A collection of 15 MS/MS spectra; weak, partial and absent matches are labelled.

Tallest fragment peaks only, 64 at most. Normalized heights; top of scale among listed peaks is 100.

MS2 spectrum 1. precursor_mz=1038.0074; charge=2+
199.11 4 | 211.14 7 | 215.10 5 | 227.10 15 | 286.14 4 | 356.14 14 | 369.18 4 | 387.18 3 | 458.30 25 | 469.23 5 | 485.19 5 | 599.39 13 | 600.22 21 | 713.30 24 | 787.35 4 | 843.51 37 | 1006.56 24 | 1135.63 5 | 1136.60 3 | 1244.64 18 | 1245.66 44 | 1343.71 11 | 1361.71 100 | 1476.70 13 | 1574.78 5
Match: LPEEEDPEEYPFPLTLR picked at isotope +1
Probability: 90%
Chemical formula: C95H140N20O32
Intensity explained: 67%
Source protein: Glycogen [starch] synthase (VDGE_01389, A0A444RV26)
Matched peaks: 199.11 int(PE-CO), 211.14 b2+, 227.10 int(PE), 356.14 int(PEE), 469.23 b4+, 599.39 y5+, 600.22 int(PEEED), 713.30 b6+, 843.51 y7+, 1006.56 y8+, 1135.63 y9+, 1343.71 y11-H2O+, 1361.71 y11+

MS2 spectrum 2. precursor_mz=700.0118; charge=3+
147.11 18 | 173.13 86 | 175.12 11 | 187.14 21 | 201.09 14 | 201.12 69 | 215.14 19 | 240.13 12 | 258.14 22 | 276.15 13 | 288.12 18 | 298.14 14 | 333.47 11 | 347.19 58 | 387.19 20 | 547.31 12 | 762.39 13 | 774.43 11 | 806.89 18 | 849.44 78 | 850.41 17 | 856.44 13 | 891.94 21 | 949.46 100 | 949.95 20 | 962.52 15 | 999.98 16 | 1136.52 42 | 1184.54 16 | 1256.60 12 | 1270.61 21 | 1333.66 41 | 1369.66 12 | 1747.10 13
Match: VTDAVQDVTNALSNTSIAEK with a sodium ion in place of a proton (+21.982 Da); the site is not settled
Probability: 90%
Source protein: RRM domain-containing protein (BJF96_g2511, A0A2J8FCL4)
Matched peaks: 147.11 y1+, 173.13 a2+, 201.09 int(AE), 201.12 b2+, 258.14 y2-H2O+, 276.15 y2+, 288.12 int(TDA), 298.14 b3-H2O+, 347.19 y3+, 387.19 b4+, 547.31 y5+, 762.39 y7+, 806.89 y15++, 849.44 y8+, 856.44 y16++, 891.94 y17++, 949.46 y18++, 962.52 y9+, 999.98 y19++, 1136.52 b11+

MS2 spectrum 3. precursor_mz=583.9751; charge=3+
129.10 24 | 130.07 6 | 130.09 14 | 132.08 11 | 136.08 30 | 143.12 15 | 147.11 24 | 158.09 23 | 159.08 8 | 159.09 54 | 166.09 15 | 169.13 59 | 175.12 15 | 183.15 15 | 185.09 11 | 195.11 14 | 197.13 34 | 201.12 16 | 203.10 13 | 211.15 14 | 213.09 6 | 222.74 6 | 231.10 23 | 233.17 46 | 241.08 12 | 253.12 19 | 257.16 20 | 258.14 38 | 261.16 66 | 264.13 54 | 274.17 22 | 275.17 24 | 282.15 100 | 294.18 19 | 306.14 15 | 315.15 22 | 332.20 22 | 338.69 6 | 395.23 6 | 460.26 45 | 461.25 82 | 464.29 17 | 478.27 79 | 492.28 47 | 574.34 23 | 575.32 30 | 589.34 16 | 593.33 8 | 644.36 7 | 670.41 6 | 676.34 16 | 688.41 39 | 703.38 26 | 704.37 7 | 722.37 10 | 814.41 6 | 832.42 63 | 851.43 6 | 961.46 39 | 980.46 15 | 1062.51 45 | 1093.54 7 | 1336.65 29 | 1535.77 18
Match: PVPPSPLTEEEIWQK
Probability: 99%
Chemical formula: C81H124N18O25
Intensity explained: 70%
Matched peaks: 129.10 y1-H2O+, 130.09 y1-NH3+, 147.11 y1+, 159.09 W immonium, 169.13 a2+, 183.15 int(PL-CO), 185.09 int(PS), 195.11 int(PP), 197.13 b2+, 203.10 int(TE-CO), 211.15 int(PL), 213.09 int(TE-H2O), 231.10 int(TE), 257.16 y2-H2O+, 258.14 y2-NH3+, 264.13 int(PPS-H2O), 275.17 y2+, 282.15 int(PPS), 294.18 b3+, 315.15 int(WQ), 395.23 int(PSPL), 460.26 b5-H2O+, 461.25 y3+, 478.27 b5+, 492.28 int(PPSPL), 574.34 y4+, 575.32 b6+, 593.33 int(PPSPLT), 688.41 b7+, 703.38 y5+, 814.41 y6-H2O+, 832.42 y6+, 961.46 y7+, 1062.51 y8+, 1535.77 y13-H2O+

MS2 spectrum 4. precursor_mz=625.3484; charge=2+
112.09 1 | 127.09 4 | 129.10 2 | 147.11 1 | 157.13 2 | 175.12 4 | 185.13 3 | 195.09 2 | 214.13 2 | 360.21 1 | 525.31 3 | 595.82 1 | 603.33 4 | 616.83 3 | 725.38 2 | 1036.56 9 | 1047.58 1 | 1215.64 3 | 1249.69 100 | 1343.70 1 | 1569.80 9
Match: (cam)-RPITPPPC(cam)VR
Probability: 35%
Matched peaks: 112.09 R-NH3 immonium, 175.12 y1+, 214.13 b1+, 360.21 b6++, 525.31 b4+, 616.83 parent-NH3++, 725.38 y6+, 1036.56 y9+, 1249.69 parent+

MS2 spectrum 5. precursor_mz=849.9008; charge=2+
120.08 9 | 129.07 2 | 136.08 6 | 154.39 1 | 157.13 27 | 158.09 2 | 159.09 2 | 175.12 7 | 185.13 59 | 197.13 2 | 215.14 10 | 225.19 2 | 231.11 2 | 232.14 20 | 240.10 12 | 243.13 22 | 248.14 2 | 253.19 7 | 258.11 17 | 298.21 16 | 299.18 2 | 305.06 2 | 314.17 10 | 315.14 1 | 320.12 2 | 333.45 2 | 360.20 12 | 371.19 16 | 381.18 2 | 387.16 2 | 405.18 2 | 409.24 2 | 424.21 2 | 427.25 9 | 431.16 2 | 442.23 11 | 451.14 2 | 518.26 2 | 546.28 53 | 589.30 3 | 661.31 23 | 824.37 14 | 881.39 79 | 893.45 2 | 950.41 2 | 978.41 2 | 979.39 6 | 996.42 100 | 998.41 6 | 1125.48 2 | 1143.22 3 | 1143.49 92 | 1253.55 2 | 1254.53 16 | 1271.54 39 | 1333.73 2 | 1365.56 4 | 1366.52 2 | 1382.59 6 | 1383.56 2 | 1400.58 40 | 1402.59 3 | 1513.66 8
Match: IAIEQFN(deam)GYDWQGR picked at isotope +1
Probability: 90%
Chemical formula: C77H108N20O24
Intensity explained: 89%
Matched peaks: 120.08 F immonium, 136.08 Y immonium, 157.13 a2+, 158.09 y1-NH3+, 159.09 W immonium, 175.12 y1+, 185.13 b2+, 215.14 int(IE-CO), 232.14 y2+, 240.10 int(EQ-H2O), 243.13 int(IE), 258.11 int(EQ), 298.21 b3+, 314.17 int(AIE), 315.14 int(WQ), 320.12 int(FN(deam)G), 360.20 y3+, 371.19 int(IEQ), 409.24 b4-H2O+, 427.25 b4+, 442.23 int(AIEQ), 518.26 int(IEQF), 546.28 y4+, 661.31 y5+, 824.37 y6+, 881.39 y7+, 978.41 y8-H2O+, 979.39 y8-NH3+, 996.42 y8+, 1125.48 y9-H2O+, 1143.49 y9+, 1271.54 y10+, 1383.56 y11-NH3+, 1400.58 y11+, 1513.66 y12+

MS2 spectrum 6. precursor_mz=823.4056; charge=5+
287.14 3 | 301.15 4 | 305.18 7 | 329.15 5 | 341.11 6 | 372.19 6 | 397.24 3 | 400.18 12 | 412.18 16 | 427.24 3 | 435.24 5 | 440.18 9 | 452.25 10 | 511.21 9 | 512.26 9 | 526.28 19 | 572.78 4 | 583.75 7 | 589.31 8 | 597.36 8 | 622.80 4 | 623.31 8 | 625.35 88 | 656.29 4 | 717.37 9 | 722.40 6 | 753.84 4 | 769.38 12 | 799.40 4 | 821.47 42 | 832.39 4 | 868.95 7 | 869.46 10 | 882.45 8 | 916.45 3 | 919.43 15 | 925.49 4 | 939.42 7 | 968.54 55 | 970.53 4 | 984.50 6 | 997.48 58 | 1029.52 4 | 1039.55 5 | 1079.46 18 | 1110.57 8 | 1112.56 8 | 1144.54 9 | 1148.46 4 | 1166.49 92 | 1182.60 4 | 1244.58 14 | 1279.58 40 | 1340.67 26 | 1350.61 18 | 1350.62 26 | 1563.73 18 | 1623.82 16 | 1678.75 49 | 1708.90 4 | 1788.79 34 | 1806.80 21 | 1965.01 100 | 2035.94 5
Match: LFGHAVPVFPDDKEAILDLASAQN(deam)GGVAISC(cam)SDQHFGTK
Probability: 98%
Chemical formula: C182H278N48O59S
Intensity explained: 70%
Matched peaks: 287.14 int(SAQ), 305.18 y3+, 329.15 int(N(deam)GGV), 452.25 y4+, 526.28 b5+, 583.75 y10++, 589.31 y5+, 625.35 b6+, 656.29 int(PDDKEA), 717.37 y6+, 722.40 b7+, 753.84 y14++, 821.47 b8+, 832.39 y7+, 868.95 b16++, 919.43 y8+, 925.49 b17++, 939.42 y18++, 968.54 b9+, 1039.55 b19++, 1079.46 y9+, 1148.46 y10-H2O+, 1166.49 y10+, 1279.58 y11+, 1350.61 y12+, 1563.73 y15+, 1623.82 b15+, 1678.75 y16+, 1788.79 y17-H2O+, 1806.80 y17+, 1965.01 b18+, 2035.94 y20+

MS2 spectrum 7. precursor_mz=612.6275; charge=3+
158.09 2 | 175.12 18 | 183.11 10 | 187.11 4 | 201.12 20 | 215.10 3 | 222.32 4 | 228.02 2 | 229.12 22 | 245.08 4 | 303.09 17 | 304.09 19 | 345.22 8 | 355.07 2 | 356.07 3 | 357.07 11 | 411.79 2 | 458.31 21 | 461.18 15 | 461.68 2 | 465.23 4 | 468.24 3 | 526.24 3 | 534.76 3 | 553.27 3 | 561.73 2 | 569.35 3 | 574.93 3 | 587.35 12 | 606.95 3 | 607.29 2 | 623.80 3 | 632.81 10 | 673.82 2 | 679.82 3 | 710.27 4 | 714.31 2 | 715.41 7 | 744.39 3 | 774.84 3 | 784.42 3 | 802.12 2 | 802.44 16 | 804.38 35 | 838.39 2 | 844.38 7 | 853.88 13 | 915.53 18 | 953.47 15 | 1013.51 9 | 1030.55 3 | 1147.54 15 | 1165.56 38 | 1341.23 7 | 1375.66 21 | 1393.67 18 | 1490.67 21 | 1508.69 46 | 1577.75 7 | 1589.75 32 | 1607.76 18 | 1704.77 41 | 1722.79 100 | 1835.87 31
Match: IDVDEVPDLSQELGIR and a calcium ion in place of two protons (+37.947 Da), position not fixed by the fragments
Probability: 90%
Source protein: Thioredoxin domain-containing protein (BJF96_g6890, A0A2J8CVA9)
Matched peaks: 158.09 y1-NH3+, 175.12 y1+, 187.11 int(DV-CO), 201.12 a2+, 215.10 int(DV), 229.12 b2+, 245.08 int(DE), 345.22 y3+, 458.31 y4+, 526.24 y9-NH3++, 534.76 y9++, 569.35 y5-H2O+, 574.93 y15+++, 587.35 y5+, 606.95 parent-NH3+++, 623.80 y11-H2O++, 632.81 y11++, 715.41 y6+, 784.42 y7-H2O+, 802.44 y7+, 804.38 y14++, 915.53 y8+, 1147.54 y10-H2O+, 1165.56 y10+, 1375.66 y12-H2O+, 1393.67 y12+, 1490.67 y13-H2O+, 1508.69 y13+, 1589.75 y14-H2O+, 1607.76 y14+, 1704.77 y15-H2O+, 1722.79 y15+, 1835.87 parent+

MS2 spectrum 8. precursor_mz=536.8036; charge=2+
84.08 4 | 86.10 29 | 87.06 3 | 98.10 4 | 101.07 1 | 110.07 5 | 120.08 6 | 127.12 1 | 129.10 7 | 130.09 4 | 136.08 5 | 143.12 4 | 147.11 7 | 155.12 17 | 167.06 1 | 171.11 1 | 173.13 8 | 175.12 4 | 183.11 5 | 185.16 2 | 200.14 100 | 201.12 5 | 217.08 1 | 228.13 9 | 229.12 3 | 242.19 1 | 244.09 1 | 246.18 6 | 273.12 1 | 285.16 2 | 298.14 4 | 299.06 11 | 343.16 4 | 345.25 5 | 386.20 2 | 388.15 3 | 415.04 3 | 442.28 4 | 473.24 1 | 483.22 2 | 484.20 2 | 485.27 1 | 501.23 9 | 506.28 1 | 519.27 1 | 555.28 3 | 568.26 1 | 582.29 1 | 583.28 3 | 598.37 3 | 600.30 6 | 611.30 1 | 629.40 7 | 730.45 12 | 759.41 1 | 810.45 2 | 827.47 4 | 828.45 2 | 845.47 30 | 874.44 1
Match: (cam)-GLDTGNLVVK
Probability: 70%
Matched peaks: 84.08 K-NH3 immonium, 86.10 L/I immonium, 87.06 a1+, 129.10 y1-H2O+, 130.09 y1-NH3+, 147.11 y1+, 200.14 a2+, 201.12 int(LD-CO), 217.08 int(DT), 228.13 b2+, 229.12 int(LD), 246.18 y2+, 273.12 int(TGN), 285.16 int(GNL), 343.16 b3+, 345.25 y3+, 386.20 int(TGNL), 388.15 int(DTGN), 473.24 a5+, 483.22 b5-H2O+, 501.23 b5+, 629.40 y6+, 730.45 y7+, 827.47 y8-H2O+, 828.45 y8-NH3+, 845.47 y8+

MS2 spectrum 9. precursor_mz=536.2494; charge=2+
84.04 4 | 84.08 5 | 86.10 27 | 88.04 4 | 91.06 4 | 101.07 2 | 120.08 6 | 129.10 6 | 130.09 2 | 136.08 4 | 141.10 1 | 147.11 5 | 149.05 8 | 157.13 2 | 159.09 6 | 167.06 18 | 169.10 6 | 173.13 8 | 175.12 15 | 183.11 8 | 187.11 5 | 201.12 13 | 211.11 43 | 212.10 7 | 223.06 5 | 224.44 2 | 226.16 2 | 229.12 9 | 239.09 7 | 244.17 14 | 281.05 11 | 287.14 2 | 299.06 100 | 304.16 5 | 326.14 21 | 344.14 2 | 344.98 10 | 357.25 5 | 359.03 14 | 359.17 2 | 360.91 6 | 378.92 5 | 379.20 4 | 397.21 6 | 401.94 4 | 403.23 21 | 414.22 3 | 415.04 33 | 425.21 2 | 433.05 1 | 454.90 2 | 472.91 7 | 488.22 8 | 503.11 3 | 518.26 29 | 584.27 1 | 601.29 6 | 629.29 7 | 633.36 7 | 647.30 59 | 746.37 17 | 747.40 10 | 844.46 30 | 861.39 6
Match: LN(-nh3)DVEDVER
Probability: 70%
Matched peaks: 84.04 E-H2O immonium, 86.10 L/I immonium, 88.04 D immonium, 175.12 y1+, 183.11 a2+, 211.11 b2+, 287.14 y2-NH3+, 304.16 y2+, 326.14 b3+, 344.14 int(DVE), 397.21 a4+, 403.23 y3+, 425.21 b4+, 518.26 y4+, 629.29 y5-H2O+, 647.30 y5+, 746.37 y6+, 861.39 y7+

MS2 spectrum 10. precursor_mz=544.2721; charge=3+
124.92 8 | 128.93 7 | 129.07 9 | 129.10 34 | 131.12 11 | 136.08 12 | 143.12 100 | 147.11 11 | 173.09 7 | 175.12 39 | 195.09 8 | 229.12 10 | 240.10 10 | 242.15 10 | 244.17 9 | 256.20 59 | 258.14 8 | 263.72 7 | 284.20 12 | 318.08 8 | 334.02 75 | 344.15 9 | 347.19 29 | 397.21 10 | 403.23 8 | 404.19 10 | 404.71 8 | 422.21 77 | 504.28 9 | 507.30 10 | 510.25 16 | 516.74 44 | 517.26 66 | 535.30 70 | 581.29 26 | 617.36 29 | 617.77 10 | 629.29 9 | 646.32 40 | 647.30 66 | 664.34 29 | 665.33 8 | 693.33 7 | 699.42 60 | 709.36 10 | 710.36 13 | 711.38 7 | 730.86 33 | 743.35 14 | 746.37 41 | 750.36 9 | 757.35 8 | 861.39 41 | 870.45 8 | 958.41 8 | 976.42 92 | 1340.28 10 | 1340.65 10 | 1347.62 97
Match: HGINLEEQQAYAEK picked at isotope +1
Probability: 90%
Chemical formula: C70H108N20O25
Intensity explained: 26%
Source protein: Mannitol-1-phosphate 5-dehydrogenase (BJF96_g3591, A0AA44WKR9)
Matched peaks: 129.10 y1-H2O+, 136.08 Y immonium, 147.11 y1+, 195.09 b2+, 258.14 y2-H2O+, 347.19 y3+, 422.21 b4+, 507.30 a5+, 510.25 y4+, 516.74 b9-NH3++, 535.30 b5+, 581.29 y5+, 664.34 b6+, 709.36 y6+, 710.36 y6+ 13C

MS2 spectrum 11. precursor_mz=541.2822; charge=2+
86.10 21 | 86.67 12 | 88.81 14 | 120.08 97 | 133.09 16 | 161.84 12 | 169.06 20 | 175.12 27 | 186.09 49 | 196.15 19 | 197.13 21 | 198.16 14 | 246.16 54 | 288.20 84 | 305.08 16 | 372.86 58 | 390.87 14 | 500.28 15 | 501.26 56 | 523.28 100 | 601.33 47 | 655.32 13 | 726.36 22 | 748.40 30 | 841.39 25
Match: ANFFTPDLR picked at isotope +1
Probability: 90%
Chemical formula: C50H73N13O14
Intensity explained: 45%
Matched peaks: 86.10 L/I immonium, 120.08 F immonium, 169.06 b2-NH3+, 175.12 y1+, 186.09 b2+, 288.20 y2+, 500.28 y4+, 601.33 y5+, 748.40 y6+

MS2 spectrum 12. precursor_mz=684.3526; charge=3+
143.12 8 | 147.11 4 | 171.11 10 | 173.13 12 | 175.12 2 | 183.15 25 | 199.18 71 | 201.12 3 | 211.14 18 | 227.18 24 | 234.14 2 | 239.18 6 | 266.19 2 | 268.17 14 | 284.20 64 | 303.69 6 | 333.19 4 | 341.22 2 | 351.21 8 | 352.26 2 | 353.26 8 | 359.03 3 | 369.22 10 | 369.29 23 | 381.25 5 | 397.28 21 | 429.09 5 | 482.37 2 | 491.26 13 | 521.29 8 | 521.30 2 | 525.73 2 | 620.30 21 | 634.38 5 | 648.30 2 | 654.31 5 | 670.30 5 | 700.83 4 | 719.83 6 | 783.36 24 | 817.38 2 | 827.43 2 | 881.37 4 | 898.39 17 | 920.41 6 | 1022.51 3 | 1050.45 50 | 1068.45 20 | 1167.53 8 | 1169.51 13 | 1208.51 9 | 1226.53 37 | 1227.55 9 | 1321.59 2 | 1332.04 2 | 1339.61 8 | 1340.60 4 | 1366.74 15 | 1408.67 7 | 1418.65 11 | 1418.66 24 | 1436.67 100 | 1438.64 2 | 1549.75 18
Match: IIGLLPLGTSM(cam)DYESAASR
Probability: 50%
Matched peaks: 175.12 y1+, 199.18 a2+, 227.18 b2+, 266.19 b3-H2O+, 268.17 int(PLG), 284.20 b3+, 333.19 y3+, 369.29 a4+, 381.25 int(GLLP), 397.28 b4+, 491.26 y5+, 620.30 y6+, 783.36 y7+, 881.37 y8-NH3+, 898.39 y8+

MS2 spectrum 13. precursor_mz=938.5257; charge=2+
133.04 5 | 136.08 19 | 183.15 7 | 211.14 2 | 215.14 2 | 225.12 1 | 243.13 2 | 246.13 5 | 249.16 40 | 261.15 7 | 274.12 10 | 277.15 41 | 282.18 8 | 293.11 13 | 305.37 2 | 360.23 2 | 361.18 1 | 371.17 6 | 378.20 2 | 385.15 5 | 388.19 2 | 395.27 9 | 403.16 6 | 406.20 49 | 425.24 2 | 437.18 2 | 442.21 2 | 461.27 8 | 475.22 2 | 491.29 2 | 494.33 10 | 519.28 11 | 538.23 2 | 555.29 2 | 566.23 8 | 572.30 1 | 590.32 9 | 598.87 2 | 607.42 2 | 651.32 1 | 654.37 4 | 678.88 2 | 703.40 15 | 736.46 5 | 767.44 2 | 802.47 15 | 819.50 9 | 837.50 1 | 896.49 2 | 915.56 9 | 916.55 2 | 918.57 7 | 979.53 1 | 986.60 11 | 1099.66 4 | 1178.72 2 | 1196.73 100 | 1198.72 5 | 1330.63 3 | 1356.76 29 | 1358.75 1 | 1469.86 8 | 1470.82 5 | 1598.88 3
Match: LYELC(cam)PIALVLETVGGK picked at isotope +1
Probability: 90%
Chemical formula: C86H143N19O25S
Intensity explained: 87%
Source protein: Sedoheptulose-1,7-bisphosphatase (BJF96_g708, A0A444S0G8)
Matched peaks: 133.04 C(cam) immonium, 136.08 Y immonium, 183.15 int(PI-CO), 211.14 int(PI), 215.14 int(EL-CO), 225.12 int(EL-H2O), 243.13 int(EL), 246.13 int(LC(cam)-CO), 249.16 a2+, 261.15 y3+, 274.12 int(LC(cam)), 277.15 b2+, 282.18 int(PIA), 293.11 int(YE), 360.23 y4+, 371.17 int(LC(cam)P), 378.20 a3+, 385.15 int(ELC(cam)-H2O), 388.19 b3-H2O+, 395.27 int(PIAL), 403.16 int(ELC(cam)), 406.20 b3+, 442.21 int(C(cam)PIA), 461.27 y5+, 491.29 a4+, 519.28 b4+, 566.23 int(YELC(cam)), 572.30 y6-H2O+, 590.32 y6+, 598.87 y12++, 607.42 int(PIALVL), 678.88 y13++, 703.40 y7+, 802.47 y8+, 915.56 y9+, 986.60 y10+, 1099.66 y11+, 1178.72 y12-H2O+, 1196.73 y12+, 1356.76 y13+, 1469.86 y14+, 1598.88 y15+

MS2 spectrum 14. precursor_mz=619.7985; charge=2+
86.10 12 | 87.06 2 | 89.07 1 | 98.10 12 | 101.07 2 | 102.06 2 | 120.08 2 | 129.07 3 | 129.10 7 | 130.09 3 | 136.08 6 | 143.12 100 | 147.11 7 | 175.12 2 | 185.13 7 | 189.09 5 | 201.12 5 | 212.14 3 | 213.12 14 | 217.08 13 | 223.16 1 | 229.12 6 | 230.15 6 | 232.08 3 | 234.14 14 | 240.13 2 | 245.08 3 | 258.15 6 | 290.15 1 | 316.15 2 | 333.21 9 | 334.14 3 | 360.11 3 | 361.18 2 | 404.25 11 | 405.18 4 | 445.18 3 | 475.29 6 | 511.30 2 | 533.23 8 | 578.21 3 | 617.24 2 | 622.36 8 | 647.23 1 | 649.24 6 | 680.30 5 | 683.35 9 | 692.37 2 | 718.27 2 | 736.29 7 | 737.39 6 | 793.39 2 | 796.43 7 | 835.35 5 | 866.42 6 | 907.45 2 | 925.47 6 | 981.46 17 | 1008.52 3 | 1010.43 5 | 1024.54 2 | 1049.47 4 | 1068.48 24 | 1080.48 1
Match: (cam)-LSDEDFAAVSK
Probability: 85%
Chemical formula: C53H83N13O21
Intensity explained: 62%
Matched peaks: 86.10 L/I immonium, 102.06 E immonium, 120.08 F immonium, 129.10 y1-H2O+, 130.09 y1-NH3+, 143.12 a1+, 147.11 y1+, 217.08 int(DE-CO), 230.15 a2+, 234.14 y2+, 240.13 b2-H2O+, 245.08 int(DE), 258.15 b2+, 290.15 int(FAA), 333.21 y3+, 334.14 int(DFA), 360.11 int(DED), 404.25 y4+, 475.29 y5+, 617.24 b5+, 622.36 y6+, 737.39 y7+, 835.35 b7+, 981.46 y9+, 1068.48 y10+

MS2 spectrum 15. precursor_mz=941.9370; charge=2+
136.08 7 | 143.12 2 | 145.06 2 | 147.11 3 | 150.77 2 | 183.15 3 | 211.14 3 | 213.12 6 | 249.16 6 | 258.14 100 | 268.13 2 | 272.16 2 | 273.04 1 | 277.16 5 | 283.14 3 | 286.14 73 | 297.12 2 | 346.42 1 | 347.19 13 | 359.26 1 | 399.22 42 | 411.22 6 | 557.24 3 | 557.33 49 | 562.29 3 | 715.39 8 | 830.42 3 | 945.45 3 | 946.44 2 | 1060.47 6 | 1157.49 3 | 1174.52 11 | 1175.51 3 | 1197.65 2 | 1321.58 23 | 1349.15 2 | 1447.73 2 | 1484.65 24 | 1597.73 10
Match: (cam)-DILYFNDDDGTPLAEK
Probability: 65%
Other possibilities: D(cam)ILYFNDDDGTPLAEK - 5%
Matched peaks under the best match: 136.08 Y immonium, 145.06 a1+, 147.11 y1+, 183.15 int(PL-CO), 211.14 int(PL), 249.16 int(LY-CO), 258.14 a2+, 268.13 b2-H2O+, 277.16 int(LY), 286.14 b2+, 347.19 y3+, 399.22 b3+, 411.22 int(PLAE), 557.33 y5+, 562.29 b4+, 715.39 y7+, 830.42 y8+, 945.45 y9+, 1060.47 y10+, 1157.49 y11-NH3+, 1174.52 y11+, 1321.58 y12+, 1484.65 y13+, 1597.73 y14+

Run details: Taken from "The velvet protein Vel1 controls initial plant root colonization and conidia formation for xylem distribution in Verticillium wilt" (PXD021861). Sample origin: Verticillium dahliae JR2. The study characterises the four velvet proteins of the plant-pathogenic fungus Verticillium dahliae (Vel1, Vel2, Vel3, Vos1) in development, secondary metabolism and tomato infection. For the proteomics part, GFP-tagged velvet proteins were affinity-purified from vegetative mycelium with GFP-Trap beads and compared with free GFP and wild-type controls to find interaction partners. For digestion, trypsin was used. The measurements were made on Q Exactive HF. Peaks come from MaxQuant's processed lists, in which most multiply charged fragments are given as 1+.